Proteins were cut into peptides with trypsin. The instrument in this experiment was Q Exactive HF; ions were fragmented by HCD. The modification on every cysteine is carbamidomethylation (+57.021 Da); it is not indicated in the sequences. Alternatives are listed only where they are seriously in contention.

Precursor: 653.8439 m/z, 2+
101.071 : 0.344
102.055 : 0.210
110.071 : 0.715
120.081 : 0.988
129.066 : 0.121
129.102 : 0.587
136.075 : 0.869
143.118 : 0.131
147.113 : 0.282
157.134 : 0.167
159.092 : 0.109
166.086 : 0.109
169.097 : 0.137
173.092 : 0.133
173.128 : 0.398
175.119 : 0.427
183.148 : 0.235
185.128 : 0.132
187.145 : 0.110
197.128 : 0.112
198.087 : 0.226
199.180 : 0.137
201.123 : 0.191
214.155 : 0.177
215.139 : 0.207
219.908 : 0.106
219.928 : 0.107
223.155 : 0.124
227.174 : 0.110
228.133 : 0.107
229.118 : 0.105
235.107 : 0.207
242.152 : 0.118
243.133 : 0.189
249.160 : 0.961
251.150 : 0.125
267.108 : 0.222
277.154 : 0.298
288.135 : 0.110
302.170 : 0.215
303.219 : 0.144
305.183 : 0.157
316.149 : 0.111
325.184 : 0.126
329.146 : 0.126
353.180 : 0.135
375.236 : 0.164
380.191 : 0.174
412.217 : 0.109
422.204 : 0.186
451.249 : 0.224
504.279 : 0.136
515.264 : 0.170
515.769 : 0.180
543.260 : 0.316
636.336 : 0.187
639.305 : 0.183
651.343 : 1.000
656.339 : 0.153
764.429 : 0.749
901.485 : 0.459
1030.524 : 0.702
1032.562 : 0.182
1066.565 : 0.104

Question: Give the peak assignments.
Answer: [(102.055, "imm. E"), (110.071, "imm. H"), (120.081, "imm. F"), (136.075, "imm. Y"), (173.128, "IS-CO internal"), (175.119, "y1"), (201.123, "IS internal"), (215.139, "IE-CO internal"), (223.155, "HI-CO internal"), (243.133, "IE internal"), (249.160, "a2"), (251.150, "HI internal"), (267.108, "EH internal"), (277.154, "b2"), (375.236, "y3"), (380.191, "IEH internal"), (451.249, "y7(2+)"), (504.279, "y4"), (515.264, "a4"), (515.769, "y8(2+)"), (543.260, "b4"), (651.343, "y5"), (656.339, "b5"), (764.429, "y6"), (901.485, "y7"), (1030.524, "y8")]

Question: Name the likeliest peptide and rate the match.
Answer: YIEHIFEISR
Confidence: secure

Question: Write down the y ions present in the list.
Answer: y1, y3, y4, y5, y6, y7 and y8.

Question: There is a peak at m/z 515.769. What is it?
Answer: The ion y8(2+) gives the peak at m/z 515.769; it corresponds to the last 8 residues (EHIFEISR), charge 2+.

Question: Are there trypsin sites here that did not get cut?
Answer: Missed sites: 0.

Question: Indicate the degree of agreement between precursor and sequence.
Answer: Calculated m/z 653.8431 implies an error of +1.2 ppm.